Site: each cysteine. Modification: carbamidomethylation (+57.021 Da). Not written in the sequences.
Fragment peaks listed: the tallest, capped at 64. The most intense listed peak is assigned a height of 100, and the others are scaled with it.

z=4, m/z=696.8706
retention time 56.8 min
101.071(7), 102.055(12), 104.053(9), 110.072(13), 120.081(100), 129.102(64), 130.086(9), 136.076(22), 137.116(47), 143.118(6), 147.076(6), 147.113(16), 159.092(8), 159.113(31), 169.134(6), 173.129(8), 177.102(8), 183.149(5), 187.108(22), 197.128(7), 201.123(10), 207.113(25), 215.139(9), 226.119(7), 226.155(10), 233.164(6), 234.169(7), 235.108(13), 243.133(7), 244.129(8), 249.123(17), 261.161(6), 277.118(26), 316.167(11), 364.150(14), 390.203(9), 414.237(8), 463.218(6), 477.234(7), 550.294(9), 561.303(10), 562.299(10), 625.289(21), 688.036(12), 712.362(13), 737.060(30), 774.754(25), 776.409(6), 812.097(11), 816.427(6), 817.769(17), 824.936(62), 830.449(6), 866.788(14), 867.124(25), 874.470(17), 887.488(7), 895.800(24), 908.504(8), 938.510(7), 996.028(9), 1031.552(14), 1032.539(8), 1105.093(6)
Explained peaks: 147.113 y1 +K, 712.362 y13++, 776.409 y14++ +K, 824.936 y15++ +P, 550.294 y15+++, 874.470 y16++ +V, 938.510 y17++ +K, 996.028 y18++ +D, 1031.552 y19++ +A, 688.036 y19+++, 1105.093 y20++ +F, 737.060 y20+++, 774.754 y21+++ +L, 817.769 y22+++ +E, 866.788 y23+++ +F, 895.800 y24+++ +S, 187.108 b2 +VS, 463.218 b4 +FE, 129.102 y1-H2O, 130.086 y1-NH3, 816.427 y15-NH3++, 316.167 b3-H2O, 159.113 a2, 169.134 internal VP-CO, 173.129 internal LS-CO, 197.128 internal VP, 201.123 internal LS, 207.113 internal SF-CO, 215.139 internal EL-CO, 226.155 internal PK, 233.164 internal LF-CO, 235.108 internal SF, 243.133 internal EL, 244.129 internal DK, 249.123 internal FE-CO, 261.161 internal LF, 277.118 internal FE, 364.150 internal SFE, 390.203 internal FEL, 414.237 internal ADKV, 477.234 internal SFEL, 102.055 immonium E, 120.081 immonium F, 867.124 y23+++ 13C
Hits:
1. VSFELFADKVPKTAENFRALSTGEK 99%
Modified residues: none
Monoisotopic mass: 2783.4494 Da
Species: Homo sapiens
Neutral mass: 2783.453 Da

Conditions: Species of origin: Homo sapiens. Sample details: strain: MCF-7; material: cell lysate; method: SILAC, Q Exactive; silac pair: MCF-7 vs MCF-7 control. Enzyme: trypsin. The technique used to fragment the peptides was HCD.